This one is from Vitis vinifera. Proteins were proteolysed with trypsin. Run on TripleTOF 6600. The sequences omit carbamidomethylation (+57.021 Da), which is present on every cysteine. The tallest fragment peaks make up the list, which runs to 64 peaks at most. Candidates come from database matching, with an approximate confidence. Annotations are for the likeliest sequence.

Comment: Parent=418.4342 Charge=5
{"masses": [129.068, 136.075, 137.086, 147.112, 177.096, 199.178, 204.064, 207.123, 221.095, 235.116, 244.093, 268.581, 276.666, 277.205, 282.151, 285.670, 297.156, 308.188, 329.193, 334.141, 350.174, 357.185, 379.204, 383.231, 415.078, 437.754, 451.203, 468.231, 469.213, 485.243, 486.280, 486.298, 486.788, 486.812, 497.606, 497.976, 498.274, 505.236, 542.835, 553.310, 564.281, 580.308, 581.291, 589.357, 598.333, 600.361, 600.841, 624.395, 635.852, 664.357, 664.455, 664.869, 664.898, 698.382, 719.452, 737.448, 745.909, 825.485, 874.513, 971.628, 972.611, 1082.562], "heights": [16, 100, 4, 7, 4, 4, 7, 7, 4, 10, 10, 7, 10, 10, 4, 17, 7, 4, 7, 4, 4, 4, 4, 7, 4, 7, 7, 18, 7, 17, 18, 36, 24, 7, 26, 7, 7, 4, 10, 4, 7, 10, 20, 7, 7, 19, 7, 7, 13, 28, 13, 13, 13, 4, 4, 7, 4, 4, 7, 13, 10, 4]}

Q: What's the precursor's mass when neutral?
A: Evaluating 5 × (m/z − 1.00728) gives 2087.135 Da.

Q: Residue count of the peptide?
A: Peptide length = 18 residues.

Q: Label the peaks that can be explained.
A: y1 +K 147.112, y3 +HV 383.231, y5 +QL 624.395, y6 +L 737.448, y7 +H 874.513, y7++ 437.754, y8++ +P 486.298, y9++ +I 542.835, y10++ +D 600.361, y11++ +A 635.852, y12++ +G 664.357, y13++ +Y 745.909, y13+++ 497.606, b4 485.243, b5 +I 598.333, b3-H2O++ 177.096, b4-NH3 468.231, b5-H2O 580.308, b5-NH3 581.291, int(GA) 129.068, int(PH-CO) 207.123, int(PH) 235.116, int(GAD) 244.093, int(KNN) 357.185, int(HLQ) 379.204, int(NNIY) 505.236, immonium Y 136.075, y12++ isotope 664.869

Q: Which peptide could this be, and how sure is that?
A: QKNNIYGADIPHLQLHVK
Confidence in the match: confident, 99%

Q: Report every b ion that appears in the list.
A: b4 and b5.

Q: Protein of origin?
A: Alpha-xylosidase 1 (VitviT2T_000272, A0ABY9BC27), residues 54 to 71; the same sequence is also encoded elsewhere (other genes: 2).